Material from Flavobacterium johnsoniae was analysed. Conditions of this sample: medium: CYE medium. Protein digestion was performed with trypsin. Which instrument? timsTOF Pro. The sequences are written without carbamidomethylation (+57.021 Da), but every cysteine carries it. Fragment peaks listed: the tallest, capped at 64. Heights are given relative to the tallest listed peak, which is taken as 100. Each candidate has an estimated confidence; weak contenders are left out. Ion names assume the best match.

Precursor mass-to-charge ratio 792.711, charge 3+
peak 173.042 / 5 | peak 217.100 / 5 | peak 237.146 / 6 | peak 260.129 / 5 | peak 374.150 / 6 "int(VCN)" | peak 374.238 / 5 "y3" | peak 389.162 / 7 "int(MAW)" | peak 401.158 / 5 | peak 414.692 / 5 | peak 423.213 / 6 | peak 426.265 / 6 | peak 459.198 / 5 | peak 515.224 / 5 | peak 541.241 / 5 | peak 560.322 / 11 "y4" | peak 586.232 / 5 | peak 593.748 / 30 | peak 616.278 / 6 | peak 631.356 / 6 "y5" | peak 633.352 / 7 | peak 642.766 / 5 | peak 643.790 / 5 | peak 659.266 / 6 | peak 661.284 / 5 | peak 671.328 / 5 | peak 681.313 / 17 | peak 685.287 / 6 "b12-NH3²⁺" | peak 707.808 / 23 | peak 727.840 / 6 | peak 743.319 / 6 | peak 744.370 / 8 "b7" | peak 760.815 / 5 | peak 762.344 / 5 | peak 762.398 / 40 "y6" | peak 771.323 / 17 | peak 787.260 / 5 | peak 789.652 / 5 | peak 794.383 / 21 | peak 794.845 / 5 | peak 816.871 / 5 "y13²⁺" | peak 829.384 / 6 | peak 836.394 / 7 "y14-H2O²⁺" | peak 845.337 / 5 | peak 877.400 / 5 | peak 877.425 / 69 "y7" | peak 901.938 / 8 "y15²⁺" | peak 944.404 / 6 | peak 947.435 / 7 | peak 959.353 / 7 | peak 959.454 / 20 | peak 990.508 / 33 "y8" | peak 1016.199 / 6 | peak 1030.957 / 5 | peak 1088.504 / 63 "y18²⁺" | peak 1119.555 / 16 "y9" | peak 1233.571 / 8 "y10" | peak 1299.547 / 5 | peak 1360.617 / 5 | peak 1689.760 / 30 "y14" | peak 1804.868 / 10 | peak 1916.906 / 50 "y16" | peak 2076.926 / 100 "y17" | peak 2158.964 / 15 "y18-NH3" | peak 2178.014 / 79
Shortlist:
- TVVCNIGHFDNEIDMAWLNK, 0.99
Molecular formula: C104H158N28O32S2; Monoisotopic mass: 2375.1038 Da; Source protein: Adenosylhomocysteinase (ahcY, A5FJK3); Neutral mass: 2375.111 Da; Residues whose order the peaks leave open: T1-V2, H8-D10, L18-K20